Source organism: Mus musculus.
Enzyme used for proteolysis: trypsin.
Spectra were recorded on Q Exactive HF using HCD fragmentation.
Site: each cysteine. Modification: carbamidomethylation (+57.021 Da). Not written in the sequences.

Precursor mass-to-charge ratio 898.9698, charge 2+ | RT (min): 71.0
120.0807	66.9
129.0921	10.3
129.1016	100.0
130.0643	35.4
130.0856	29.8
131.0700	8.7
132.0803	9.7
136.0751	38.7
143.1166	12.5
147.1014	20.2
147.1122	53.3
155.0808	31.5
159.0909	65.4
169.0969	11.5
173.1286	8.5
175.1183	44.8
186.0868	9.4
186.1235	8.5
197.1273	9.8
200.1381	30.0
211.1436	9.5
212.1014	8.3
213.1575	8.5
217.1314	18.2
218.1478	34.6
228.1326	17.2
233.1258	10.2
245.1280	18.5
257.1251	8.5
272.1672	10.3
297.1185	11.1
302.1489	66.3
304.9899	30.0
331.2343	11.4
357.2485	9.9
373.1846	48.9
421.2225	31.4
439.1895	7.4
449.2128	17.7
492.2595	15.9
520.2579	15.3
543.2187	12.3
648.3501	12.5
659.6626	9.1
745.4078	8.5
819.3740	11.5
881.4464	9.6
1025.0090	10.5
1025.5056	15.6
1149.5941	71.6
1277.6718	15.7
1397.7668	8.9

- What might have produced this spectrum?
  {"FPGFAKPGMEQYLLAK": 0.99}

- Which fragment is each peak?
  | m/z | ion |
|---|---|
| 120.0807 | immonium F |
| 129.1016 | y1-18 |
| 130.0856 | y1-17 |
| 136.0751 | immonium Y |
| 147.1122 | y1 |
| 200.1381 | y2-18 |
| 217.1314 | a2 |
| 218.1478 | y2 |
| 245.1280 | b2 |
| 302.1489 | b3 |
| 331.2343 | y3 |
| 373.1846 | PGFA internal |
| 421.2225 | a4 |
| 449.2128 | b4 |
| 492.2595 | a5 |
| 520.2579 | b5 |
| 543.2187 | PGMEQ internal |
| 648.3501 | b6 |
| 745.4078 | b7 |
| 1149.5941 | y10 |
| 1277.6718 | y11 |

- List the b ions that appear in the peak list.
  b2, b3, b4, b5, b6 and b7.

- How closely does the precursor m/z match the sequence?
  Theory gives m/z 898.9738; the error is then -4.5 ppm.